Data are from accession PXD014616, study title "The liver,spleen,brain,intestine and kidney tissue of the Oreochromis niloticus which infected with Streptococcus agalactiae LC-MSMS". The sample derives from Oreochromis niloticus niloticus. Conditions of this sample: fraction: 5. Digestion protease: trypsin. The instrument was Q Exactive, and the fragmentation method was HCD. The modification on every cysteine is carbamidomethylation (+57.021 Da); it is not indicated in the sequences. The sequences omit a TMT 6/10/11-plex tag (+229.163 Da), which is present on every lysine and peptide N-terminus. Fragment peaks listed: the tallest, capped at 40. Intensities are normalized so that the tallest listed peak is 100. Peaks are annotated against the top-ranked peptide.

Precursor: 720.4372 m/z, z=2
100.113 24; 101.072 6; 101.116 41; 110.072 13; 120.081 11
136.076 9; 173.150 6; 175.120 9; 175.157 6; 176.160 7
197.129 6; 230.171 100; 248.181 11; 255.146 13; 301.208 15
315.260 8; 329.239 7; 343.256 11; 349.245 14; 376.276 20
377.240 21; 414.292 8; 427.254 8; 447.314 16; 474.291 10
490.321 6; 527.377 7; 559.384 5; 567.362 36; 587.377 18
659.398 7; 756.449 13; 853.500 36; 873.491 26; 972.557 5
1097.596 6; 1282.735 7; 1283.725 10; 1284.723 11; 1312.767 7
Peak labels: 376.276 = y1 +K; 447.314 = y2 +A; 659.398 = y4 +PD; 756.449 = y5 +P; 853.500 = y6 +P; 427.254 = y6 2+; 377.240 = b1 +F; 474.291 = b2 +P; 587.377 = b3 +I; 349.245 = a1; 559.384 = a3; 120.081 = imm. F; 230.171 = cleaved tag
Interpretation: FPIPPPDAK
Confidence: 0.99
Modified residues: only the fixed ones; Elemental formula: C64[13C]8H112N12[15N]2O16; Calculated monoisotopic mass: 1438.8590 Da; Precursor error: +0.6 ppm; Backbone bonds with an ion: 7 of 8; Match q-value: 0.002; Measured neutral mass: 1438.860 Da; Order taken from the database: P6-D7
Likely co-fragmented peptide: LGGTSLDVPVPR, 2+, precursor 720.42. Ions: 175.120 = y1; 567.362 = y5; 873.491 = b7; 972.557 = b8; 1097.596 = y11